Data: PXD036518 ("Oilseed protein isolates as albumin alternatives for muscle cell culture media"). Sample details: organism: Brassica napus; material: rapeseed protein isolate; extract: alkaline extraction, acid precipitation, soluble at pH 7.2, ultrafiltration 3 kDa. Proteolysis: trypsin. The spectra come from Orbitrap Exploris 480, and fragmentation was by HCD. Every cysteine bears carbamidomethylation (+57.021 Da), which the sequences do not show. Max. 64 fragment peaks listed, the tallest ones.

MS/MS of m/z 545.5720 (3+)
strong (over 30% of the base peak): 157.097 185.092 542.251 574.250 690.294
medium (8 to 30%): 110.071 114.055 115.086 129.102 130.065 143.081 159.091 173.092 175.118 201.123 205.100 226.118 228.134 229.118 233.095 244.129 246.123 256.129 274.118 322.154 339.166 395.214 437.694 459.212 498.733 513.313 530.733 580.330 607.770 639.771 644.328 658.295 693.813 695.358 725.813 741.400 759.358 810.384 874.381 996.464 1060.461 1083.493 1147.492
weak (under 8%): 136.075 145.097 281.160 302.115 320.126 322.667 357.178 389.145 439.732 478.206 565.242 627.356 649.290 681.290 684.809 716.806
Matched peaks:
| m/z | ion |
|---|---|
| 175.118 | y_1 |
| 322.154 | y_2 |
| 459.212 | y_3 |
| 644.328 | y_5 |
| 322.667 | y_5++ |
| 759.358 | y_6 |
| 874.381 | y_7 |
| 437.694 | y_7++ |
| 1060.461 | y_8 |
| 530.733 | y_8++ |
| 1147.492 | y_9 |
| 574.250 | y_9++ |
| 639.771 | y_10++ |
| 690.294 | y_11++ |
| 725.813 | y_12++ |
| 114.055 | b_1 |
| 185.092 | b_2 |
| 256.129 | b_3 |
| 357.178 | b_4 |
| 395.214 | y_3-CH4SO |
| 580.330 | y_5-CH4SO |
| 695.358 | y_6-CH4SO |
| 810.384 | y_7-CH4SO |
| 996.464 | y_8-CH4SO |
| 498.733 | y_8-CH4SO++ |
| 1083.493 | y_9-CH4SO |
| 542.251 | y_9-CH4SO++ |
| 565.242 | y_9-H2O++ |
| 607.770 | y_10-CH4SO++ |
| 658.295 | y_11-CH4SO++ |
| 681.290 | y_11-H2O++ |
| 693.813 | y_12-CH4SO++ |
| 716.806 | y_12-H2O++ |
| 339.166 | b_4-H2O |
| 157.097 | a_2 |
| 228.134 | a_3 |
| 115.086 | AA-CO internal |
| 143.081 | AA internal |
| 145.097 | AT-CO internal |
| 173.092 | AT internal |
| 205.100 | TM-CO internal |
| 226.118 | AAT-H2O internal |
| 233.095 | TM internal |
| 244.129 | AAT internal |
| 246.123 | SW-CO internal |
| 274.118 | SW internal |
| 302.115 | WD internal |
| 320.126 | TMS internal |
| 389.145 | SWD internal |
| 110.071 | immonium H |
| 159.091 | immonium W |
Rank 1: (ac)-AAATMSWDDGKHM(ox)R
How sure: confident
Elemental formula: C67H103N21O23S2; Precursor error: -2.2 ppm; Matched intensity: 89%; Bond coverage: 12 of 13; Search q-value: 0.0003